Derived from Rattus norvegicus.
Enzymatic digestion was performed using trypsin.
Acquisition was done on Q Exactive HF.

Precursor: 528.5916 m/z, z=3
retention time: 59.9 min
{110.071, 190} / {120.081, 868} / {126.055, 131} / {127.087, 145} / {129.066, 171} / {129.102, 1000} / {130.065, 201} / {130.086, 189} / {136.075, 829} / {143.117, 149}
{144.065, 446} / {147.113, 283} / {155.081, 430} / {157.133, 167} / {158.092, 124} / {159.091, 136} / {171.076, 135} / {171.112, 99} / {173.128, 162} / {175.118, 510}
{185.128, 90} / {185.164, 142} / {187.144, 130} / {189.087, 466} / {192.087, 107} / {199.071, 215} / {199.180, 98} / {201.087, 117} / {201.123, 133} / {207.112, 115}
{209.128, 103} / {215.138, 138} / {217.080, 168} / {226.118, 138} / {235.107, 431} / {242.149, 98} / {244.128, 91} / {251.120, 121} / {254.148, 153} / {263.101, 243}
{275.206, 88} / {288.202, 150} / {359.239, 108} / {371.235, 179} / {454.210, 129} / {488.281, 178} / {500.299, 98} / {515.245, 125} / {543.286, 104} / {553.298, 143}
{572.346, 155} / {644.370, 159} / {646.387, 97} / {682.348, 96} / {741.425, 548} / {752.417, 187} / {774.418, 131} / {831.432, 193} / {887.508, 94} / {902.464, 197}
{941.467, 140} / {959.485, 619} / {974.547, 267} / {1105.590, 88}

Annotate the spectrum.
120.081 = Imm-F; 129.102 = y1-18; 130.086 = y1-17; 147.113 = y1; 189.087 = a2; 199.071 = b2-18; 217.080 = b2; 275.206 = y2; 500.299 = y4-17; 553.298 = y9^2+; 887.508 = y7; 974.547 = y8; 1105.590 = y9

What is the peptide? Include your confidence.
DTDFMSLQEELKK
Probability correct: 99%

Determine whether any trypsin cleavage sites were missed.
Missed cleavages: 1; C-terminal to K12.